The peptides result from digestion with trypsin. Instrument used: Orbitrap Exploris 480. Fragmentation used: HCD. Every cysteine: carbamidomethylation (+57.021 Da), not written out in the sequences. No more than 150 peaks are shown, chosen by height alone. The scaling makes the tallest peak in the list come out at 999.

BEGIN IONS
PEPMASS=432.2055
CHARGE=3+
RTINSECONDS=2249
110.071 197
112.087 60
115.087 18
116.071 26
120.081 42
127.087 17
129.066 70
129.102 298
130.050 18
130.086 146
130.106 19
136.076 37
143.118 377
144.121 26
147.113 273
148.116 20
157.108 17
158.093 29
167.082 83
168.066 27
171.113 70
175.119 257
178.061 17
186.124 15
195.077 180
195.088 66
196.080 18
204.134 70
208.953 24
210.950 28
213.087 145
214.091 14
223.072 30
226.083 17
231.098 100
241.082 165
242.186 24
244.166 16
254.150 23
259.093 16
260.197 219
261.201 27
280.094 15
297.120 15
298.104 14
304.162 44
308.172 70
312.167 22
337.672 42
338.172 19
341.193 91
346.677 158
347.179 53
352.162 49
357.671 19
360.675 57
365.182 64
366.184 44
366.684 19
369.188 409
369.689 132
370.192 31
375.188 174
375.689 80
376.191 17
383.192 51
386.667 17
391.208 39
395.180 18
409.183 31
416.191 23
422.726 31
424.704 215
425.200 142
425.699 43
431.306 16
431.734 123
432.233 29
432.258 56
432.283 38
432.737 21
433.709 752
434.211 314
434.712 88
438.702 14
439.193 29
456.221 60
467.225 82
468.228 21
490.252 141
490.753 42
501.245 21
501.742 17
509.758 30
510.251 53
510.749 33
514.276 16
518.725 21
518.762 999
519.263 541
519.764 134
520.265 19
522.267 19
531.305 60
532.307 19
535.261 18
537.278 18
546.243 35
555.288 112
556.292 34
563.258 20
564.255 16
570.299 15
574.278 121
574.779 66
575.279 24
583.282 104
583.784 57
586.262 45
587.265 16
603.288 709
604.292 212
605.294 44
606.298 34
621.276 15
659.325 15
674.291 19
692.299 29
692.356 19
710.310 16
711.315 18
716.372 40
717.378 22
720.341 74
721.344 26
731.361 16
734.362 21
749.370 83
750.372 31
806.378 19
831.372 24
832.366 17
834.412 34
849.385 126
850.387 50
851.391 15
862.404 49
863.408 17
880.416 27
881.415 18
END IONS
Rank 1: EEGIENRYER (confident)
Molecular formula: C53H83N17O21; Calculated monoisotopic mass: 1293.5949 Da; Precursor mass error: -0.2 ppm; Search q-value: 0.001; Precursor neutral mass: 1293.595 Da
Marked peaks: 112.087: immonium R-NH3 | 136.076: immonium Y | 157.108: y1-H2O | 158.093: y1-NH3 | 175.119: y1 | 231.098: a2 | 241.082: b2-H2O | 259.093: b2 | 298.104: b3-H2O | 304.162: y2 | 312.167: y4++ | 360.675: y5-NH3++ | 369.188: y5++ | 369.689: y5++ isotope | 370.192: y5++ 2nd isotope | 424.704: y6-H2O++ | 425.200: y6-NH3++ | 425.699: y6-NH3++ isotope | 467.225: y3 | 468.228: y3 isotope | 490.252: y7++ | 490.753: y7++ isotope | 509.758: y8-H2O++ | 510.251: y8-NH3++ | 510.749: y8-NH3++ isotope | 518.762: y8++ | 519.263: y8++ isotope | 519.764: y8++ 2nd isotope | 520.265: y8++ 3rd isotope | 563.258: ENRY internal | 574.278: y9-H2O++ | 574.779: y9-H2O++ isotope | 575.279: y9-H2O++ 2nd isotope | 583.282: y9++ | 583.784: y9++ isotope | 720.341: y5-NH3 | 721.344: y5-NH3 isotope | 849.385: y6-NH3 | 850.387: y6-NH3 isotope | 851.391: y6-NH3 2nd isotope